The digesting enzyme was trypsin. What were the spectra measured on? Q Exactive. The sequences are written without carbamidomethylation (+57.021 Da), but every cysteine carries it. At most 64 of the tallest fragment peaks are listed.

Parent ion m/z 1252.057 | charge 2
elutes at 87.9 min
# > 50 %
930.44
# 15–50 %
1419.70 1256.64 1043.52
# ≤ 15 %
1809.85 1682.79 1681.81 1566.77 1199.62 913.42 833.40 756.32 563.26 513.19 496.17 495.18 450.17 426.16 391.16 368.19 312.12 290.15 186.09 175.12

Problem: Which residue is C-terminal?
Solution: R (arginine).

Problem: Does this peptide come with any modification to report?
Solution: No, there is none to report.

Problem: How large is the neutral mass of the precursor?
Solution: Result 2502.099 Da; calc: (m/z − 1.00728) × 2.

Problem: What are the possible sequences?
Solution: EEANSYQDFYGGVIPGNVLCDR - 99%

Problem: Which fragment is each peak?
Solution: y(1) at 175.12, int(AN) at 186.09, y(2) at 290.15, b(3)-H2O at 312.12, int(PGNV) at 368.19, int(QDF) at 391.16, b(4)-H2O at 426.16, y(3) at 450.17, b(5)-H2O at 513.19, y(4) at 563.26, y(7) at 833.40, y(8)-NH3 at 913.42, y(8) at 930.44, y(9) at 1043.52, y(11) at 1199.62, y(12) at 1256.64, y(13) at 1419.70, y(14) at 1566.77, y(15) at 1681.81, y(16) at 1809.85